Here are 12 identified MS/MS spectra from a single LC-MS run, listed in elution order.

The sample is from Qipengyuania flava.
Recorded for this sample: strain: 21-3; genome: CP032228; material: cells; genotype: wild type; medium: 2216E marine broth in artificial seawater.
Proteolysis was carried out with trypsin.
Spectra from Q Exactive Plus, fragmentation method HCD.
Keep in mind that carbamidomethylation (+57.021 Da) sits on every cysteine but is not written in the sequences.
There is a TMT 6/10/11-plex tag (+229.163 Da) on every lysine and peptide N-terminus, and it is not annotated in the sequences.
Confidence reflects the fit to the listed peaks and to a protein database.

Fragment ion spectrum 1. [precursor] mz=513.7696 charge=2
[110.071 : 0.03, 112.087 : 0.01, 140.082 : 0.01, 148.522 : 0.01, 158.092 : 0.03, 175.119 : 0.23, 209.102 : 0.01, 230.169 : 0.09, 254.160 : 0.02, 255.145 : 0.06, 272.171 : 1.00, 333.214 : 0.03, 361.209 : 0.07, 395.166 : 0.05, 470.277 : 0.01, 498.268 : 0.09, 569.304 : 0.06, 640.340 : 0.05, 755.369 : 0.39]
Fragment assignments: {"y2": 272.171, "b5": 755.369, "y1": 175.119, "intact tag": 230.169, "b2": 498.268, "b1": 361.209, "b3": 569.304, "y2-NH3": 255.145, "int(HAAD)": 395.166, "b4": 640.340, "y1-NH3": 158.092, "a1": 333.214, "H immonium": 110.071, "y2-H2O": 254.160, "R-NH3 immonium": 112.087, "int(HA)": 209.102, "a2": 470.277}
What it could be:
  MHAADPR (99%)
Precursor mass error: -3.2 ppm | Bonds covered: 6 of 6 | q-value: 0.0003 | Precursor neutral mass: 1025.525 Da | Residues the ladder does not order: none

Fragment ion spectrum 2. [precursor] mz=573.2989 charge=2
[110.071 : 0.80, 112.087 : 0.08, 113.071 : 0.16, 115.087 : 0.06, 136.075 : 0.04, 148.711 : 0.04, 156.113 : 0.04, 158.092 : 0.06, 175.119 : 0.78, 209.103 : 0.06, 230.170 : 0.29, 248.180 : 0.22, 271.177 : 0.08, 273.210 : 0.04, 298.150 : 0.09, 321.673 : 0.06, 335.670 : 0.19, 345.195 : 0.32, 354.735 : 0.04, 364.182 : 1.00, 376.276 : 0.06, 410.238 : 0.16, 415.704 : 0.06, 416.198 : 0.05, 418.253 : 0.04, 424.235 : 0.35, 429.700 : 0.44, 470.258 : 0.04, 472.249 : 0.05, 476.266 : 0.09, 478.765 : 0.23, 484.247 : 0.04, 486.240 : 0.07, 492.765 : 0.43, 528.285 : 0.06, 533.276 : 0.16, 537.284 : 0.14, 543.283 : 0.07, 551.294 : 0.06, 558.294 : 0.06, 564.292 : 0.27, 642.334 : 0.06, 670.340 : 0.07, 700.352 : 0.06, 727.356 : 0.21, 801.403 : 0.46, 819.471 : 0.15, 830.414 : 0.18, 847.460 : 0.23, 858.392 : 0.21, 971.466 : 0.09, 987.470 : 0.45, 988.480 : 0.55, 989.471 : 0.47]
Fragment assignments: {"b5 2+": 364.182, "H immonium": 110.071, "y1": 175.119, "y7": 801.403, "b6 2+": 429.700, "b1": 345.195, "intact tag": 230.170, "parent-H2O 2+": 564.292, "b6": 858.392, "b5": 727.356, "b4 2+": 335.670, "b3": 533.276, "b7": 971.466, "y4": 476.266, "R-NH3 immonium": 112.087, "y2-NH3": 271.177, "b7 2+": 486.240, "b4": 670.340, "y6": 700.352, "y1-NH3": 158.092, "a2": 418.253}
What it could be:
  DTSHGMIR (99%)
Precursor mass error: -2.6 ppm | Bonds covered: 7 of 7 | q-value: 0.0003 | Precursor neutral mass: 1144.583 Da | Residues the ladder does not order: none

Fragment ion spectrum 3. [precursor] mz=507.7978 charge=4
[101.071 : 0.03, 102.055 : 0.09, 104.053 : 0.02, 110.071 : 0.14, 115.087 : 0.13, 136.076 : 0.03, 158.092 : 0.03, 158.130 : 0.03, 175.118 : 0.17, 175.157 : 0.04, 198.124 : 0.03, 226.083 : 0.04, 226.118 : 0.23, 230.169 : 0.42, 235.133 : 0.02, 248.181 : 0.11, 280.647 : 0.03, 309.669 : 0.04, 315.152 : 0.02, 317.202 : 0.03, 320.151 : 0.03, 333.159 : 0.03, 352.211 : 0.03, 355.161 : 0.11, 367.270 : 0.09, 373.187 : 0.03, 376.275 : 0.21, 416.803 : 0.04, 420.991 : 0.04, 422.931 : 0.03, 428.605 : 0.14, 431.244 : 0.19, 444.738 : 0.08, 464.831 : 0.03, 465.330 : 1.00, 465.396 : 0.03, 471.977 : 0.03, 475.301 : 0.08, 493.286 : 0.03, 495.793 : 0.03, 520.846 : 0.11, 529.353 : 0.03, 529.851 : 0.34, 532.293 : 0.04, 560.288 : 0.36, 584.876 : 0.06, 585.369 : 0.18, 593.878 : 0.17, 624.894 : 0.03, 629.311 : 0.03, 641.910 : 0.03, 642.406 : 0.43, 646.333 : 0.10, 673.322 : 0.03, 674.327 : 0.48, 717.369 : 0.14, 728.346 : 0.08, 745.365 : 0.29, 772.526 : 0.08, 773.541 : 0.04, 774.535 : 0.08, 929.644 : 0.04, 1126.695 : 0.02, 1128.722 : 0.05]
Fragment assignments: {"y4 2+": 465.330, "b4": 674.327, "y7 2+": 642.406, "intact tag": 230.169, "b3": 560.288, "y5 2+": 529.851, "b5": 745.365, "int(PQ)": 226.118, "y1": 376.275, "b2": 431.244, "y6-NH3 2+": 585.369, "y6 2+": 593.878, "a5": 717.369, "y7 3+": 428.605, "y5-H2O 2+": 520.846, "int(PQE)": 355.161, "a4": 646.333, "E immonium": 102.055, "y2 2+": 367.270, "b5-NH3": 728.346, "y6-H2O 2+": 584.876, "a3": 532.293, "y4": 929.644, "y3 2+": 416.803, "Q immonium": 101.071, "int(PQ-CO)": 198.124, "b1": 317.202}
What it could be:
  SNENAPQEPVKK (99%)
Precursor mass error: +0.1 ppm | Bonds covered: 11 of 11 | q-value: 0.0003 | Precursor neutral mass: 2027.162 Da | Residues the ladder does not order: none

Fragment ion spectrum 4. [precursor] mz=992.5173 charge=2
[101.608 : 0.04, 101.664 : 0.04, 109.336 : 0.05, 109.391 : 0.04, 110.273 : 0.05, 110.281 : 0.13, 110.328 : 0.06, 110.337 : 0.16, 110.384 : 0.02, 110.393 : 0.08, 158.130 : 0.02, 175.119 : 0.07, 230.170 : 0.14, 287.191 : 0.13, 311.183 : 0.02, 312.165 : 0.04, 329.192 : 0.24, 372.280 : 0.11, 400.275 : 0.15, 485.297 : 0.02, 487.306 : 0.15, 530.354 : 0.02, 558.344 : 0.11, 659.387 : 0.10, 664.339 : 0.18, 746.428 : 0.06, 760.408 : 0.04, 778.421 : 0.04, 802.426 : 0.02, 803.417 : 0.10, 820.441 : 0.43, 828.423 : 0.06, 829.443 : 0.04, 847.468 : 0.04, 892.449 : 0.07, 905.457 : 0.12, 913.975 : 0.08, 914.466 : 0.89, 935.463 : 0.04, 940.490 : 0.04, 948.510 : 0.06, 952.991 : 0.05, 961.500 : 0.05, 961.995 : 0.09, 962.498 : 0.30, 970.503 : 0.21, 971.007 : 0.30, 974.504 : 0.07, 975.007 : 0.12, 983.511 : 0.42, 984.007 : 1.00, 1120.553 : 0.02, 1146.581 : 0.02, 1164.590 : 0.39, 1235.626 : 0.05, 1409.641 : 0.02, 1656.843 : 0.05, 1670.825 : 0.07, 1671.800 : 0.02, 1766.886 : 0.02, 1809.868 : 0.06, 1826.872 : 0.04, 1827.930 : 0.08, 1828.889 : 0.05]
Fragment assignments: {"parent-NH3 2+": 984.007, "y7": 820.441, "parent-H2O 2+": 983.511, "b10": 1164.590, "y3": 329.192, "b3": 487.306, "b2": 400.275, "intact tag": 230.170, "b1": 287.191, "b16 2+": 905.457, "a2": 372.280, "b4": 558.344, "y7-NH3": 803.417, "b5": 659.387, "y1": 175.119, "b6": 746.428, "b14 2+": 828.423, "b8": 948.510, "b11": 1235.626, "y8": 935.463, "y3-NH3": 312.165, "b7": 847.468, "b10-H2O": 1146.581, "y7-H2O": 802.426, "y3-H2O": 311.183, "y4": 485.297}
What it could be:
  GLSATSTTTDAYTRPGR (99%)
Precursor mass error: -1.2 ppm | Bonds covered: 14 of 16 | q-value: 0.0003 | Precursor neutral mass: 1983.020 Da | Residues the ladder does not order: Y12-T13, P15-G16

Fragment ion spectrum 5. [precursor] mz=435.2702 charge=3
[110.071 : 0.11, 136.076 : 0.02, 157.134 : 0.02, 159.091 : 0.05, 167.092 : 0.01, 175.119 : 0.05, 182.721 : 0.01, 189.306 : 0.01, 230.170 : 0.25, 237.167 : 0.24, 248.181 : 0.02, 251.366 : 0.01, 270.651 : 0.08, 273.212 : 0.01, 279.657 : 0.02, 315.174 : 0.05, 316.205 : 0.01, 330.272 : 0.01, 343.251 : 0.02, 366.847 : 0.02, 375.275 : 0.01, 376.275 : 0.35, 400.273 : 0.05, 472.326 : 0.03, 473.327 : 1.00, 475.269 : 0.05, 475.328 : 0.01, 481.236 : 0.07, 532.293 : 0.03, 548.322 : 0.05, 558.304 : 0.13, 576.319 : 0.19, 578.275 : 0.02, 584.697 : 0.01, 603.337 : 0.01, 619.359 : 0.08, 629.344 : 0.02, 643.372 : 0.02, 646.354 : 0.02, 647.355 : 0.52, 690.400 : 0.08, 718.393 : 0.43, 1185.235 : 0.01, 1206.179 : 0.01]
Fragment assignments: {"y2": 473.327, "b5": 647.355, "b6": 718.393, "y1": 376.275, "intact tag": 230.170, "y2 2+": 237.167, "b4": 576.319, "b4-H2O": 558.304, "a5": 619.359, "a6": 690.400, "b3": 475.269, "a4": 548.322, "b5-H2O": 629.344}
What it could be:
  GSTTAALPK (99%)
Precursor mass error: -1.9 ppm | Bonds covered: 6 of 8 | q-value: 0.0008 | Precursor neutral mass: 1302.789 Da | Residues the ladder does not order: G1-T3

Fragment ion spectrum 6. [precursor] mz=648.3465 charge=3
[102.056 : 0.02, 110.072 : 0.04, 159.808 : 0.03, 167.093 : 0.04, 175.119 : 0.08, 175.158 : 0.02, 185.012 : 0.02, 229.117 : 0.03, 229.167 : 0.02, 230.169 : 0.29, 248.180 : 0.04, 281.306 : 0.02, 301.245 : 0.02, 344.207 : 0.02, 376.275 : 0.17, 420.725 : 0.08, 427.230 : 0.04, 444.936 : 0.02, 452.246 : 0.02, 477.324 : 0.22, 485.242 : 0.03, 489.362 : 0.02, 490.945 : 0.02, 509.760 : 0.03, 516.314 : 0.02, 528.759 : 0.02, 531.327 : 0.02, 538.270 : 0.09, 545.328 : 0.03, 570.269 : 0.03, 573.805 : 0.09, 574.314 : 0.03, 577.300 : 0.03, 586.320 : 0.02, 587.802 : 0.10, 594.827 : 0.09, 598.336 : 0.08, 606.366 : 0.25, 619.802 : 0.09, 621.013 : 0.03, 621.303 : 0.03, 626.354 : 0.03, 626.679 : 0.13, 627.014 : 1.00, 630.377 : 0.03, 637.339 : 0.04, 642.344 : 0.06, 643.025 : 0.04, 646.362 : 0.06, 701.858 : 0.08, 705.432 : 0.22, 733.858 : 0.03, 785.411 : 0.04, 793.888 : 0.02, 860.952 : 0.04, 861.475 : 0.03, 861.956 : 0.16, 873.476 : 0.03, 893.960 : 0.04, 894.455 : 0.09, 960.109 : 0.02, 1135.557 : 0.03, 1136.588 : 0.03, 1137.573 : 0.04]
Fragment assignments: {"parent-CH4SO 3+": 627.014, "intact tag": 230.169, "y3": 606.366, "y2": 477.324, "y4": 705.432, "y1": 376.275, "b9 2+": 619.802, "parent-H2O 3+": 642.344, "b8 2+": 570.269, "b11 2+": 733.858, "E immonium": 102.056, "b2-NH3": 516.314}
What it could be:
  FREGM(ox)ESGVVETK (90%)
Precursor mass error: -3.0 ppm | Bonds covered: 5 of 12 | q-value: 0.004 | Precursor neutral mass: 1942.018 Da | Residues the ladder does not order: F1-G8

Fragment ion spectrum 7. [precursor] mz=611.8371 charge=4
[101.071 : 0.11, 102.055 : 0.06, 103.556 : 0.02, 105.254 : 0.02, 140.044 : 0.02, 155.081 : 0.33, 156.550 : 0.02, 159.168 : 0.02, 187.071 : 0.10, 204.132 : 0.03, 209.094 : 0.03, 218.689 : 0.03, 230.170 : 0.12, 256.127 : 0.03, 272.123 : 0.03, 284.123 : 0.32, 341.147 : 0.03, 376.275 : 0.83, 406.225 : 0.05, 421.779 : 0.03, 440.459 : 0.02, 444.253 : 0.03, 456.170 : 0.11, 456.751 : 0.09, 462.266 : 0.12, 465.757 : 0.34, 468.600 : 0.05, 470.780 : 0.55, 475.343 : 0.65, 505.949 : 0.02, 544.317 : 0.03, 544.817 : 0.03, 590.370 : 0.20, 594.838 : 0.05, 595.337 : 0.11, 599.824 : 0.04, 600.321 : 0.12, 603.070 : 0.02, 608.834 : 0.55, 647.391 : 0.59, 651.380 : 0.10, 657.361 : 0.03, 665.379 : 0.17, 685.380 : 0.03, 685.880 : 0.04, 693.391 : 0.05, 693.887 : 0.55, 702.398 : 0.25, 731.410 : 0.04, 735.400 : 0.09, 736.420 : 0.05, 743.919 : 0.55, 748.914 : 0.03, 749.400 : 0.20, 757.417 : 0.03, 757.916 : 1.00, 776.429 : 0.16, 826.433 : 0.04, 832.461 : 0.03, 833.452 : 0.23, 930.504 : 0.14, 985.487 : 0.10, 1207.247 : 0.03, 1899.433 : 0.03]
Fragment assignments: {"b11 2+": 757.916, "y1": 376.275, "y2": 475.343, "y4": 647.391, "b10 2+": 693.887, "b8 2+": 608.834, "b6 2+": 470.780, "y7 2+": 465.757, "int(PG)": 155.081, "int(PGE)": 284.123, "y6": 833.452, "b11-NH3 2+": 749.400, "y3": 590.370, "b9 2+": 665.379, "y5": 776.429, "y7": 930.504, "b6-NH3 2+": 462.266, "b8-NH3 2+": 600.321, "intact tag": 230.170, "Q immonium": 101.071, "int(PGEGD)": 456.170, "int(GE)": 187.071, "y7-H2O 2+": 456.751, "E immonium": 102.055, "b8 3+": 406.225, "b10-NH3 2+ isotope": 685.880, "b8-H2O 2+": 599.824, "b13-NH3 2+": 826.433, "b7 2+ isotope": 544.817, "int(PGEG)": 341.147, "b11-H2O 2+": 748.914, "b10-NH3 2+": 685.380, "b7 2+": 544.317, "int(GDV)": 272.123}
What it could be:
  RRPVSDFELGQPGEGDVK (99%)
Precursor mass error: -1.3 ppm | Bonds covered: 12 of 17 | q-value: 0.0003 | Precursor neutral mass: 2443.319 Da | Residues the ladder does not order: R1-D6

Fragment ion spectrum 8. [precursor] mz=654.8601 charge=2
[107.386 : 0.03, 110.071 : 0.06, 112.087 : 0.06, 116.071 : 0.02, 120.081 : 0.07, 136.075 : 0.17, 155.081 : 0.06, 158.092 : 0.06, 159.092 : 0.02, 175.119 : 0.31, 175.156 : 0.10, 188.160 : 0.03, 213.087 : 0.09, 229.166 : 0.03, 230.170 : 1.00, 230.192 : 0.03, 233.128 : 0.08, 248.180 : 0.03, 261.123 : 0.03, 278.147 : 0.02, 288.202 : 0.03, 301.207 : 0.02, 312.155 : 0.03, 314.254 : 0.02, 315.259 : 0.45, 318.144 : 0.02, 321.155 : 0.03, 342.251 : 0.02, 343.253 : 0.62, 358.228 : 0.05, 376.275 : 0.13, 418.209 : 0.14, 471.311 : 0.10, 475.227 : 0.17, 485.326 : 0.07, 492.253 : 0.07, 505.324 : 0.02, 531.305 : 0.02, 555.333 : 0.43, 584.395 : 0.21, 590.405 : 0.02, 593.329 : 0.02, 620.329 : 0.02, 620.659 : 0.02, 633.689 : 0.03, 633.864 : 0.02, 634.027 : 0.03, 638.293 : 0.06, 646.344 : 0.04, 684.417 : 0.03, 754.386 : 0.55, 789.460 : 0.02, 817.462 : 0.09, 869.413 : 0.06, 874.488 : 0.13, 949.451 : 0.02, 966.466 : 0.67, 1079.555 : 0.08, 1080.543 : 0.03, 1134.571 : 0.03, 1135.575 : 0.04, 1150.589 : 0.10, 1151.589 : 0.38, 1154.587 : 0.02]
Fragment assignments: {"intact tag": 230.170, "y8": 966.466, "b1": 343.253, "y6": 754.386, "a1": 315.259, "b3": 555.333, "y1": 175.119, "y4-NH3": 475.227, "Y immonium": 136.075, "y3-NH3": 418.209, "b6": 874.488, "int(PD)": 213.087, "b5": 817.462, "int(PY-CO)": 233.128, "y4": 492.253, "y1-NH3": 158.092, "y7": 869.413, "y5-NH3": 638.293, "R-NH3 immonium": 112.087, "int(GP)": 155.081, "parent-NH3 2+": 646.344, "int(PDV)": 312.155, "y2-NH3": 321.155, "int(PY)": 261.123, "int(YGP)": 318.144}
What it could be:
  LPDVYGPYR (99%)
Precursor mass error: -1.5 ppm | Bonds covered: 6 of 8 | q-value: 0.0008 | Precursor neutral mass: 1307.706 Da | Residues the ladder does not order: V4-Y5, P7-Y8

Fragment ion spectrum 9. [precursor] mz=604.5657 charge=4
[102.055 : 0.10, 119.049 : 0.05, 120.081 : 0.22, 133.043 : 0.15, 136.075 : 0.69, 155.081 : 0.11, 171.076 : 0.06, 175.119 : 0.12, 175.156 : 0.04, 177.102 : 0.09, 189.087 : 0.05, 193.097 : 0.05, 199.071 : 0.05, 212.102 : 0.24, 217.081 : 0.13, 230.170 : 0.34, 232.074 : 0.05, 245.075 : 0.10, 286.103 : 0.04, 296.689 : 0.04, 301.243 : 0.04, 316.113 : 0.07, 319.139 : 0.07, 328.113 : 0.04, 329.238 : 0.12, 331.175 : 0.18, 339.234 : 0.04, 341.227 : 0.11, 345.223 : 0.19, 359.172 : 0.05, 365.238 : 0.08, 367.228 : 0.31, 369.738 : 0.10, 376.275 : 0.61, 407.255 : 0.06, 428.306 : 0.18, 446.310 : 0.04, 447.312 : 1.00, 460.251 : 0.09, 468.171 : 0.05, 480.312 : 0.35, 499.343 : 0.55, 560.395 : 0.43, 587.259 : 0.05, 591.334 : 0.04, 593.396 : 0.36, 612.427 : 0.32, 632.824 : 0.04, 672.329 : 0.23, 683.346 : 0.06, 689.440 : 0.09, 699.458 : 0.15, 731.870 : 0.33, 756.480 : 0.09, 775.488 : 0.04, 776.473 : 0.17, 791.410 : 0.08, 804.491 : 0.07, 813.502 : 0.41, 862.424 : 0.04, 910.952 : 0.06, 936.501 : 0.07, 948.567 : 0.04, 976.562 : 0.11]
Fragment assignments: {"y2": 447.312, "Y immonium": 136.075, "y1": 376.275, "b3": 499.343, "y3": 560.395, "b7": 813.502, "intact tag": 230.170, "b4": 612.427, "y4 2+": 345.223, "b2": 428.306, "y5": 776.473, "C(cam) immonium": 133.043, "b5": 699.458, "int(TD)": 217.081, "b1": 329.238, "b8": 976.562, "E immonium": 102.055, "int(DE)": 245.075, "b6": 756.480, "y4": 689.440, "int(DEA)": 316.113, "y6": 936.501, "int(ST-H2O)": 171.076, "int(ST)": 189.087, "int(TD-H2O)": 199.071, "int(AC)": 232.074, "a8": 948.567, "a1": 301.243}
What it could be:
  VVALSGGYSTDEACSELAK (99%)
Precursor mass error: -2.8 ppm | Bonds covered: 14 of 18 | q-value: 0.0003 | Precursor neutral mass: 2414.234 Da | Residues the ladder does not order: S9-A13

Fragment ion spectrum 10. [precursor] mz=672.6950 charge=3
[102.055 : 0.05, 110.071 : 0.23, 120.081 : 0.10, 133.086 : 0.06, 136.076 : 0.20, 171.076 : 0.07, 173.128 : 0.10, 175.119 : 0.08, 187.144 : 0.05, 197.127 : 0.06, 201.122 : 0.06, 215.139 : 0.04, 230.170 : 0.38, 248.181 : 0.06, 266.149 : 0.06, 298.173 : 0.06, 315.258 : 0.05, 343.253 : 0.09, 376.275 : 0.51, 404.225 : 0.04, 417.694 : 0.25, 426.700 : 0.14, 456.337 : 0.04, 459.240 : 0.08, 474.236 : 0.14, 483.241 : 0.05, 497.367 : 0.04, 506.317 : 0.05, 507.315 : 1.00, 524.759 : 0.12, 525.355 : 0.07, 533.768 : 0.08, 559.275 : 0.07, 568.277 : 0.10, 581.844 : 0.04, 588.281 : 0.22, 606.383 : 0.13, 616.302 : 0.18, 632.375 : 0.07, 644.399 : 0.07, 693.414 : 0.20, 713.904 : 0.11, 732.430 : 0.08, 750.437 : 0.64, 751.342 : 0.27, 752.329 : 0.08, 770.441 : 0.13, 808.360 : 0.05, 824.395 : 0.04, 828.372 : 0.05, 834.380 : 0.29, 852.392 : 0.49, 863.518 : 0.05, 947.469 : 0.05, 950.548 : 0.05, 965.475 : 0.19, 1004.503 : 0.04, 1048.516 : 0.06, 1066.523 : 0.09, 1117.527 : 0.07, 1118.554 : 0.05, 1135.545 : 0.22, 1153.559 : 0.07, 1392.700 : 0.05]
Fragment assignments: {"y2": 507.315, "y5": 750.437, "y1": 376.275, "b5": 852.392, "intact tag": 230.170, "b5-H2O": 834.380, "b4": 751.342, "b8-H2O": 1135.545, "b3": 588.281, "y4": 693.414, "Y immonium": 136.076, "b6": 965.475, "y3": 606.383, "int(SI-CO)": 173.128, "b7": 1066.523, "y5-H2O": 732.430, "b2": 459.240, "b8": 1153.559, "int(TL-H2O)": 197.127, "b7-H2O": 1048.516, "int(SI)": 201.122, "b6-H2O": 947.469, "y6": 863.518, "y7": 950.548, "int(TL-CO)": 187.144, "E immonium": 102.055, "int(TL)": 215.139, "a5": 824.395}
What it could be:
  NDEYTLTSIGSVMK (99%)
Precursor mass error: -1.0 ppm | Bonds covered: 12 of 13 | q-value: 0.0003 | Precursor neutral mass: 2015.063 Da | Residues the ladder does not order: N1-D2

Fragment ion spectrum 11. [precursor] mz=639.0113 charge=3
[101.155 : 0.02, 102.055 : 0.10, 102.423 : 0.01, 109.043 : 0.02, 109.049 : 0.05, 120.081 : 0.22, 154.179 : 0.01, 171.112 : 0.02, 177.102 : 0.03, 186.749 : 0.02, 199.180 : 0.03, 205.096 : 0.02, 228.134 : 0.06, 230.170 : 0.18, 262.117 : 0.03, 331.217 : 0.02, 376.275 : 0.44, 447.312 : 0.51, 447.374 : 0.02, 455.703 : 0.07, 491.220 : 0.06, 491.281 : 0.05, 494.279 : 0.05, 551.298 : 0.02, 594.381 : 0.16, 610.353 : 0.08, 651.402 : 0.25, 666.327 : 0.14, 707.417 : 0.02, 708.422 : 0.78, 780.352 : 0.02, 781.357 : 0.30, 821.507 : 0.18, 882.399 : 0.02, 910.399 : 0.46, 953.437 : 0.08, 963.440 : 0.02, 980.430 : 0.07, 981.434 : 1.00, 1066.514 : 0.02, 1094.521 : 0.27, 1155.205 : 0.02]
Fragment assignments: {"b7": 981.434, "y5": 708.422, "y2": 447.312, "b6": 910.399, "y1": 376.275, "b5": 781.357, "b8": 1094.521, "y4": 651.402, "F immonium": 120.081, "y6": 821.507, "intact tag": 230.170, "y3": 594.381, "b4": 666.327, "E immonium": 102.055, "a7": 953.437, "int(LGG)": 228.134, "b2": 494.279, "int(GGF)": 262.117, "int(GF-CO)": 177.102, "a6": 882.399, "b1": 331.217, "int(LG)": 171.112, "int(GF)": 205.096, "b3": 551.298}
What it could be:
  TYGDDEAILGGFAK (99%)
Precursor mass error: -1.0 ppm | Bonds covered: 13 of 13 | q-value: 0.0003 | Precursor neutral mass: 1914.012 Da | Residues the ladder does not order: none

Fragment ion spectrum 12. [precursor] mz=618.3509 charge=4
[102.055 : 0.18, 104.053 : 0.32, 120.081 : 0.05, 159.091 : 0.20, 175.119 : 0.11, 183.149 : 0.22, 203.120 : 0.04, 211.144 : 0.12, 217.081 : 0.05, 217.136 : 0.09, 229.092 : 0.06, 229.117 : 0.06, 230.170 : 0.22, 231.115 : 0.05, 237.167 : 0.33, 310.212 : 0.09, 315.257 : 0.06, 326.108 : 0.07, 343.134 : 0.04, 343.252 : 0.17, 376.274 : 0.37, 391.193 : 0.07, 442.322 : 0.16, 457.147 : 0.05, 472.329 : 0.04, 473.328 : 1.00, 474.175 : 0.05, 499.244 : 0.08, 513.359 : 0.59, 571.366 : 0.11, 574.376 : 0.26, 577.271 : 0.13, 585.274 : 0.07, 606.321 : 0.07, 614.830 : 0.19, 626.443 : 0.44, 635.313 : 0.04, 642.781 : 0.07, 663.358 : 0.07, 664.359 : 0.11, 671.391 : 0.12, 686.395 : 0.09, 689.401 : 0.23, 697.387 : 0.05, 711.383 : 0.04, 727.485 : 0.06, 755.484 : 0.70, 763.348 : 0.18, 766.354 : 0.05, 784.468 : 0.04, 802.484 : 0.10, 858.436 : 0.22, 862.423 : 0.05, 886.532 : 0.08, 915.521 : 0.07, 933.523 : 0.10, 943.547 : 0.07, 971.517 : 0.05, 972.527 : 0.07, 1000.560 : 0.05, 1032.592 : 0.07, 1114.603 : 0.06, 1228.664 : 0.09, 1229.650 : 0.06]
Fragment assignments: {"y2": 473.328, "b5": 755.484, "b3": 513.359, "b4": 626.443, "y1": 376.274, "y2 2+": 237.167, "M immonium": 104.053, "y3": 574.376, "y4": 689.401, "int(PI-CO)": 183.149, "intact tag": 230.170, "E immonium": 102.055, "b1": 343.252, "b2": 442.322, "y4-H2O": 671.391, "int(PI)": 211.144, "y6": 933.523, "y5": 802.484, "int(PIV)": 310.212, "b10": 1228.664, "b6": 886.532, "b7": 943.547, "y6-H2O": 915.521, "y7": 1032.592, "int(NN)": 229.092, "a5": 727.485, "b9": 1114.603, "a1": 315.257, "int(LD)": 229.117, "int(DT)": 217.081, "int(VM)": 231.115, "b8": 1000.560, "y5-H2O": 784.468, "int(GGNN)": 343.134, "int(VM-CO)": 203.120}
What it could be:
  IVALEMGGNNPIVMLDTPK (99%)
Precursor mass error: +0.2 ppm | Bonds covered: 17 of 18 | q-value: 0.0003 | Precursor neutral mass: 2469.374 Da | Residues the ladder does not order: P11-I12